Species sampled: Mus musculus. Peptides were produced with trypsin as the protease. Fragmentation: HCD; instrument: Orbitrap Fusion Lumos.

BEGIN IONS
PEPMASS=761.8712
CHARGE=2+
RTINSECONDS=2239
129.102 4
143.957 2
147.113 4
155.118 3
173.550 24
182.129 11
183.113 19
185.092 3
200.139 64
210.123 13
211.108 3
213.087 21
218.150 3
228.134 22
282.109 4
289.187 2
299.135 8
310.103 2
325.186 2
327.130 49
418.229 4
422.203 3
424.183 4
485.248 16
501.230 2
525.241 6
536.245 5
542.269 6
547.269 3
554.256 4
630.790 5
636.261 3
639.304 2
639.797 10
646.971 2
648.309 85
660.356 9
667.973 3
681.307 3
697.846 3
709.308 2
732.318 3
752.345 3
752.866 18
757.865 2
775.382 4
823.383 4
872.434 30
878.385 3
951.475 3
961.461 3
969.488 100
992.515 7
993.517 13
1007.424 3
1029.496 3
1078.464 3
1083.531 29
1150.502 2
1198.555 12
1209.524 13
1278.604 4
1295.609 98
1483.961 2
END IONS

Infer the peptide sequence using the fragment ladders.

The precursor has m/z 761.8712 and charge 2+, which gives a neutral mass of 1521.728 Da.

y ladder as read from the C-terminus, with water plus a proton (19.018) as the base:
y1 147.113: +128.095 = K
y2 218.150: +71.037 = A
y3 289.187: +71.037 = A
y4 418.229: +129.042 = E
y5 547.269: +129.040 = E
y6 660.356: +113.087 = L/I
y7 775.382: +115.026 = D
y8 872.434: +97.052 = P
y9 969.488: +97.054 = P
y10 1083.531: +114.043 = N
y11 1198.555: +115.024 = D
y12 1295.609: +97.054 = P
MH+ - last y ion: 227.13 = perhaps A + R, or L/I + N, or Q + V (order unknown)

b ions: N-terminus first, starting mass one proton (1.007):
b2 228.134: +227.127 = perhaps A + R, or L/I + N, or Q + V (order unknown)
b3 325.186: +97.052 = P
b5 554.256: +229.070 = perhaps D + N (order unknown)

The steps fix {227.127}PDNPPDLEEAAK, where a mass stands for residues that they leave open. Each L may be isoleucine.

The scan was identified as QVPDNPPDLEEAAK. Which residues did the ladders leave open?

QV accounts for the 227.127 gap (calc. 227.127).
Whole peptide: calculated 1521.731 Da, measured 1521.728.

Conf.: confident
Fragment annotation: 129.102: y(1)-H2O | 147.113: y(1) | 185.092: internal PD-CO | 200.139: a(2) | 210.123: b(2)-H2O | 211.108: b(2)-NH3 | 213.087: internal PD | 218.150: y(2) | 228.134: b(2) | 289.187: y(3) | 325.186: b(3) | 327.130: internal PDN | 418.229: y(4) | 422.203: b(4)-H2O | 424.183: internal PDNP | 485.248: y(9)^2+ | 536.245: b(5)-H2O | 542.269: y(10)^2+ | 547.269: y(5) | 554.256: b(5) | 636.261: internal PDNPPD | 639.304: y(12)-H2O^2+ | 639.797: y(12)-NH3^2+ | 648.309: y(12)^2+ | 660.356: y(6) | 681.307: internal PPDLEE | 697.846: y(13)^2+ | 752.866: p-H2O^2+ | 775.382: y(7) | 872.434: y(8) | 951.475: y(9)-H2O | 969.488: y(9) | 1083.531: y(10) | 1198.555: y(11) | 1295.609: y(12)